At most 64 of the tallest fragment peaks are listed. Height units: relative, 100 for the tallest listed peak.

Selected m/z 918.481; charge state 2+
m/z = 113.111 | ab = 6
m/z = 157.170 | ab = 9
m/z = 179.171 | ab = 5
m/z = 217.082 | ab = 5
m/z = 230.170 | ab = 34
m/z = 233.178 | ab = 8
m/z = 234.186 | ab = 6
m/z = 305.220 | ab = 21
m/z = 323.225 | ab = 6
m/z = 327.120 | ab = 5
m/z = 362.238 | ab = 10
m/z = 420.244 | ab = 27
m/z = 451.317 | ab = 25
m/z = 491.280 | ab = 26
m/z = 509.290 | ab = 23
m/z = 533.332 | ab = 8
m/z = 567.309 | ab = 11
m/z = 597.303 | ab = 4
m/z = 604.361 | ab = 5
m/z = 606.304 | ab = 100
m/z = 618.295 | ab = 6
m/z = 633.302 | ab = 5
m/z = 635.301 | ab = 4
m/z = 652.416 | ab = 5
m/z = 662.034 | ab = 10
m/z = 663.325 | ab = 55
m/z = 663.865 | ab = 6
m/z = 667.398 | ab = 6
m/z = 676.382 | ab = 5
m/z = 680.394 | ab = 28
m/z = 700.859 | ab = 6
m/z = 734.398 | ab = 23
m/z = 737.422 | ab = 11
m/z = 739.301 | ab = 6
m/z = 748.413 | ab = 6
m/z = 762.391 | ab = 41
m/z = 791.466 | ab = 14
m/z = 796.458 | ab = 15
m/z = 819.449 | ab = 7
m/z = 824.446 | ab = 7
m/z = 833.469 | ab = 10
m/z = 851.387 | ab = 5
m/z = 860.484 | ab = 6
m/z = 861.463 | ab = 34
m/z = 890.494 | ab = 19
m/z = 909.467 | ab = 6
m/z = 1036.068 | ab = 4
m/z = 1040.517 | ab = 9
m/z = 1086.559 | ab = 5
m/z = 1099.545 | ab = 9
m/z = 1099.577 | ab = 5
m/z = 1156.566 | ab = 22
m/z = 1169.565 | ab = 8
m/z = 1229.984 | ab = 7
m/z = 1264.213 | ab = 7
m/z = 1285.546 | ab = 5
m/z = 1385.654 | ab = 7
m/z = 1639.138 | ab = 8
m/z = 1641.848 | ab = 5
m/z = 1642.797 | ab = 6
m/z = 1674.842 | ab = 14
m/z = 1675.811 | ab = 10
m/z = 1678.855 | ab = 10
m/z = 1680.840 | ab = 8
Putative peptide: (tmtpro)-DFLGSSEESEK(tmtpro)
Match probability: 99%
Other possibilities: none in contention
Modified residues: a TMTpro tag on the N-terminus and a TMTpro tag on K11
Calculated mass: 1834.9446 Da
Matched intensity: 23%
Bond coverage: 8 of 10
Protein's organism: Homo sapiens
Peak identities: [(420.24, "b1"), (451.32, "y1"), (567.31, "b2"), (667.40, "y3"), (680.39, "b3"), (737.42, "b4"), (796.46, "a5"), (824.45, "b5"), (909.47, "p-H2O(2+)"), (1040.52, "b7"), (1099.55, "y7"), (1156.57, "y8"), (1169.57, "b8"), (1385.65, "b10")]

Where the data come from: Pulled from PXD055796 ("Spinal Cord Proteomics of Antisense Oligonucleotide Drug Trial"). The analysed material came from Homo sapiens. Experimental condition: run type: fraction series; material: spinal cord tissue; extract: high-pH reversed-phase peptide fraction; fraction: 56. Proteins were cut into peptides with trypsin. These are HCD spectra acquired on Orbitrap Astral.